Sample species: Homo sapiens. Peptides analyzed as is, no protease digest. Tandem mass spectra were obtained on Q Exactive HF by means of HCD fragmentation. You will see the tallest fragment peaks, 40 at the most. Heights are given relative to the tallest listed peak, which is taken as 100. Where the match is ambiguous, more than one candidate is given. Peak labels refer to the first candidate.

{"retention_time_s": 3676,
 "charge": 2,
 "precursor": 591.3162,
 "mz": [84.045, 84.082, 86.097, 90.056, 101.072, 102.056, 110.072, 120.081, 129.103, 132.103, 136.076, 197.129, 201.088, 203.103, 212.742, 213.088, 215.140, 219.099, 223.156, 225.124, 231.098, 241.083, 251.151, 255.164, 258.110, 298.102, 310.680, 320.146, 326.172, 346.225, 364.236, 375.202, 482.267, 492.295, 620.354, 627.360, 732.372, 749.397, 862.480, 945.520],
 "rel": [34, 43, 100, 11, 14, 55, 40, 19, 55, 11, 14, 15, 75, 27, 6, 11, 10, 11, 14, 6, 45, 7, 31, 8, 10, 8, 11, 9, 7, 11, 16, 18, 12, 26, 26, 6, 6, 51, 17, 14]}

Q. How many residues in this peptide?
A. Its length is 10 residues.

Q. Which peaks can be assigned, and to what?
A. 90.056 y(1)+ | 219.099 y(2)+ | 320.146 y(3)+ | 251.151 b(2)+ | 364.236 b(3)+ | 492.295 b(4)+ | 620.354 b(5)+ | 310.680 b(5)++ | 749.397 b(6)+ | 375.202 b(6)++ | 862.480 b(7)+ | 482.267 b(8)++ | 201.088 y(2)-H2O+ | 346.225 b(3)-H2O+ | 732.372 b(6)-NH3+ | 945.520 b(8)-H2O+ | 223.156 a(2)+ | 197.129 int LT-H2O | 203.103 int TE-CO | 213.088 int TE-H2O | 215.140 int LT | 231.098 int TE | 258.110 int QE | 84.045 imm E-H2O | 86.097 imm L/I | 101.072 imm Q | 102.056 imm E | 110.072 imm H

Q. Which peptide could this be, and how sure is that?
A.
1. HLLQQELTEA 99%

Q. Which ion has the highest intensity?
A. m/z 86.097 represents imm L/I, namely the immonium ion of leucine or isoleucine.